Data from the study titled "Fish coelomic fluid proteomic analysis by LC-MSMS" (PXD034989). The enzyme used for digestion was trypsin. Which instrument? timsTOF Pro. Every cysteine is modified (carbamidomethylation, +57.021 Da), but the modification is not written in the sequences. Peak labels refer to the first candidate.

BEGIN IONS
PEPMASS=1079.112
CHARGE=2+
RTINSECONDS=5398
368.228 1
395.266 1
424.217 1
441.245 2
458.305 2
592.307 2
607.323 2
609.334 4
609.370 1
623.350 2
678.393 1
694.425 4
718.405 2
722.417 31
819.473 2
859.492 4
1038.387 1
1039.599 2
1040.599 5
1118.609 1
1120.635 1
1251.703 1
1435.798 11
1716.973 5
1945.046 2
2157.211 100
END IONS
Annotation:
m/z 458.31: y4
m/z 1039.60: y9
m/z 1435.80: y13
m/z 718.41: y13^2+
m/z 1716.97: y16
m/z 1945.05: y19
m/z 441.25: b5
m/z 609.33: b7
m/z 722.42: b8
m/z 819.47: b9
m/z 1118.61: b12
m/z 424.22: b5-NH3
m/z 592.31: b7-NH3
m/z 694.43: a8
m/z 2157.21: p
Best hit: IVGGNPALPGEIPWQVALVAR
Probability correct: 0.90
Modifications: none; Calculated monoisotopic mass: 2156.2106 Da; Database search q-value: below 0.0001; Neutral mass: 2156.209 Da